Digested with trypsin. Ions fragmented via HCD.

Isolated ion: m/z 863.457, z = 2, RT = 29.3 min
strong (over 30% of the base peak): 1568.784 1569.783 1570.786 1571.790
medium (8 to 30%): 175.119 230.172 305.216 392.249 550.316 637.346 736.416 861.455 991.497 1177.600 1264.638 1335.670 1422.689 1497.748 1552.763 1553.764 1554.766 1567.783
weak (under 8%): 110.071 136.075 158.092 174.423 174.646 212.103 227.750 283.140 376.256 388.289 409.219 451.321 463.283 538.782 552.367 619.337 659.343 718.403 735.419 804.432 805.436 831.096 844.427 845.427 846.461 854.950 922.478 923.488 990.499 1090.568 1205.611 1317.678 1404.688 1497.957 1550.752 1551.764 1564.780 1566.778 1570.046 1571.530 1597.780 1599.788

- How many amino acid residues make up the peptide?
  Peptide length = 15 residues.

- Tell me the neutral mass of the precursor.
  1724.899 Da, obtained as 2 × (m/z − 1.00728).

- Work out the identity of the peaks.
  {"136.08": "imm Y", "158.09": "y1-NH3", "175.12": "y1", "305.22": "whole tag", "392.25": "b1", "409.22": "y3", "463.28": "b2", "550.32": "b3", "619.34": "b4-H2O", "637.35": "b4", "718.40": "b5-H2O", "736.42": "b5", "804.43": "y8", "844.43": "y9-NH3", "845.43": "y9-NH3 M+1", "854.95": "precursor-NH3(2+)", "861.46": "y9", "922.48": "b7", "990.50": "y10", "991.50": "y10 M+1"}

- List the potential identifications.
  #1 (tmtpro)-SASSVEGPGGALYAR: 99%

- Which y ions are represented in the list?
  y1, y3, y8, y9 and y10.

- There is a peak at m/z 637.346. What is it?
  mz=637.346; ion=b4; description=the first 4 residues (SASS), charge 1+

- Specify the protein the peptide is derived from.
  Scavenger receptor class F member 2 (SCARF2, Q96GP6), residues 616 to 630.